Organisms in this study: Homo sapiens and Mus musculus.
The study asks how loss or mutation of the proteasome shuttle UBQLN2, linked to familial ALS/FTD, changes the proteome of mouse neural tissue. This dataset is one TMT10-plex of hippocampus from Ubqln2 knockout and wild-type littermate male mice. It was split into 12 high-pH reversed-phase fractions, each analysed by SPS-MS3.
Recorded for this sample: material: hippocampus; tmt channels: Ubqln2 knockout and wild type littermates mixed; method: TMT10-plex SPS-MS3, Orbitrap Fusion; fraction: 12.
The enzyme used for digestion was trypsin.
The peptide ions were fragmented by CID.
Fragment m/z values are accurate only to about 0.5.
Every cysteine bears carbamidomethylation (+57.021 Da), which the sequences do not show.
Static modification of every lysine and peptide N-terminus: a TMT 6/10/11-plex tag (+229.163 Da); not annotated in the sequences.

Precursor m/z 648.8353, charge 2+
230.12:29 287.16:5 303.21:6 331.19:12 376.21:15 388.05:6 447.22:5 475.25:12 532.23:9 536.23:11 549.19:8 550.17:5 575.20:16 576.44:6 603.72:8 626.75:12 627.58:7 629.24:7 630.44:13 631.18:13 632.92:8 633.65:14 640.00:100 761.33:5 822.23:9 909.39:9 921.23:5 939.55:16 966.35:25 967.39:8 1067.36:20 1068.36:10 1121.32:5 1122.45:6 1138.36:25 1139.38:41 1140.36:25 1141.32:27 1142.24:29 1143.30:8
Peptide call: TGSGDNCK (confidence 99%)
PTMs: only the fixed ones
Cleavages seen: 6 of 7
Protein match: G-protein coupled receptor-associated sorting protein 1 (Gprasp1, Q5U4C1)
Organism: Mus musculus
Measured neutral mass: 1295.656 Da
Fragment matches: 303.21 [a1]; 331.19 [b1]; 376.21 [y1]; 388.05 [b2]; 447.22 [a3]; 475.25 [b3]; 532.23 [b4]; 536.23 [y2]; 629.24 [b5-H2O]; 640.00 [prec-H2O 2+]; 761.33 [b6]; 822.23 [y5]; 909.39 [y6]; 921.23 [b7]; 966.35 [y7]; 967.39 [y7 13C]